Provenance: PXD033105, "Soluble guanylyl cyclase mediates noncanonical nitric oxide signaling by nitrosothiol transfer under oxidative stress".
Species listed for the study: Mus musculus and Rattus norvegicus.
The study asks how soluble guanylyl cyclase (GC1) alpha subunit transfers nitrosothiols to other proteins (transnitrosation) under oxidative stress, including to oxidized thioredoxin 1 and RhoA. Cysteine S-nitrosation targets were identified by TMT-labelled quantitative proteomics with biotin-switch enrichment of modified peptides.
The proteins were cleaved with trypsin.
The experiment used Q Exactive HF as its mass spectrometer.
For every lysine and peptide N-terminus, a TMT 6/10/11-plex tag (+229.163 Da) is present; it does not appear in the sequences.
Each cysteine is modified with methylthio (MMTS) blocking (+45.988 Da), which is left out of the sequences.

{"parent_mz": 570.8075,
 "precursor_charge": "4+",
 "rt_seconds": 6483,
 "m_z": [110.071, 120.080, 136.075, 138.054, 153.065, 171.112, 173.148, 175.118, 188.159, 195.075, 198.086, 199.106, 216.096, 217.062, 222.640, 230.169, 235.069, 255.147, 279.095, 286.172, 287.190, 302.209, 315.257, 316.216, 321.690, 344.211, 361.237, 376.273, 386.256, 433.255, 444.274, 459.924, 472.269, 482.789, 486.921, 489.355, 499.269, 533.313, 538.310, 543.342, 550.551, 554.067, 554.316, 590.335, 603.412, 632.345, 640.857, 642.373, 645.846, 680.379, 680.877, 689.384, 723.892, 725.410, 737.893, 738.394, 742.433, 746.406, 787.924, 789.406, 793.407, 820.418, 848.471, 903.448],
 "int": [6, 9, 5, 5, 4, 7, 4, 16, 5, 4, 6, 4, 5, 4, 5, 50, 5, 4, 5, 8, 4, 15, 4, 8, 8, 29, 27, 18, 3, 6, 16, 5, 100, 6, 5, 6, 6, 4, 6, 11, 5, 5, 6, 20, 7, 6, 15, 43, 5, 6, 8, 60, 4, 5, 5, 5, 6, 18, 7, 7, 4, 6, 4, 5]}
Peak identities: {"175.118": "y1", "603.412": "y3", "302.209": "y3++", "433.255": "y5++", "482.789": "y6++", "533.313": "y7++", "590.335": "y8++", "640.857": "y9++", "689.384": "y10++", "459.924": "y10+++", "746.406": "y11++", "344.211": "b1", "472.269": "b2", "642.373": "b4", "789.406": "b5", "903.448": "b6", "848.471": "y5-NH3", "632.345": "y9-NH3++", "680.379": "y10-H2O++", "680.877": "y10-NH3++", "737.893": "y11-NH3++", "554.316": "b3-NH3", "725.410": "b5-CH4SO", "316.216": "a1", "444.274": "a2", "543.342": "a3", "171.112": "internal VA", "198.086": "internal TN-H2O", "199.106": "internal PT", "216.096": "internal TN", "120.080": "imm. F", "230.169": "whole tag", "738.394": "y11-NH3++ iso1"}
Match: NQVAM[Oxidation]NPTNTVFDAKR (0.99)
Mods: oxidation on M5
Formula: C92[13C]8H164N26[15N]2O30S
Theoretical neutral mass: 2279.2098 Da
Error: -3.9 ppm
Intensity explained: 73%
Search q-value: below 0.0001
Measured neutral mass: 2279.201 Da
Stretches of unproven order: V3-A4, F12-D13, A14-K15